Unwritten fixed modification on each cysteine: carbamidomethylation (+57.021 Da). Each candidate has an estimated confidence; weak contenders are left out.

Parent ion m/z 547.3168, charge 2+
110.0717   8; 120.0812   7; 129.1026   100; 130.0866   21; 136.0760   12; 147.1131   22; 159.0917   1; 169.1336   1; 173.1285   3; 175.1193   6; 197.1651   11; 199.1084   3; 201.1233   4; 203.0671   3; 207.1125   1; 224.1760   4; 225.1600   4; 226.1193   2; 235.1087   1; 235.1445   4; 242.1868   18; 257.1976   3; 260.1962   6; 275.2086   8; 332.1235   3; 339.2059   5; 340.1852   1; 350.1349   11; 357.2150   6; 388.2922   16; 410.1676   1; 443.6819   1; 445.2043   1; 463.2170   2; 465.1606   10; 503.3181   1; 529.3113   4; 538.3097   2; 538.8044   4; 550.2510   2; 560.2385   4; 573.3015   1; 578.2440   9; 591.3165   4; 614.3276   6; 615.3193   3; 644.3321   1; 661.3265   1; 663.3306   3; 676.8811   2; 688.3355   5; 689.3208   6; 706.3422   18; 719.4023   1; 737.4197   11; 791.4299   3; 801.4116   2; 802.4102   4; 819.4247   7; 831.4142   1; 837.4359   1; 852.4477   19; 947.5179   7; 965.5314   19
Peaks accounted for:
- 147.1131: y1+ +K
- 275.2086: y2+ +K
- 388.2922: y3+ +L
- 503.3181: y4+ +D
- 737.4197: y6+ +FS
- 852.4477: y7+ +D
- 965.5314: y8+ +L
- 242.1868: b2+ +KL
- 357.2150: b3+ +D
- 591.3165: b5+ +FS
- 706.3422: b6+ +D
- 819.4247: b7+ +L
- 947.5179: b8+ +K
- 129.1026: y1-H2O+
- 130.0866: y1-NH3+
- 257.1976: y2-H2O+
- 224.1760: b2-H2O+
- 225.1600: b2-NH3+
- 339.2059: b3-H2O+
- 340.1852: b3-NH3+
- 573.3015: b5-H2O+
- 688.3355: b6-H2O+
- 689.3208: b6-NH3+
- 801.4116: b7-H2O+
- 791.4299: a7+
- 538.3097: parent-H2O++
- 538.8044: parent-NH3++
- 203.0671: SD internal
- 207.1125: FS-CO internal
- 235.1087: FS internal
- 332.1235: DFS-H2O internal
- 350.1349: DFS internal
- 463.2170: LDFS internal
- 465.1606: DFSD internal
- 120.0812: immonium F
Putative IDs: {"KLDFSDLKK": 0.99}
PTMs: none; Molecular formula: C50H84N12O15; Precursor mass error: +1.0 ppm; Share of listed intensity explained: 77%; Bonds covered: 7 of 8; Precursor neutral mass: 1092.619 Da

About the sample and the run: The sample was prepared from Homo sapiens. Peptides were fragmented with HCD.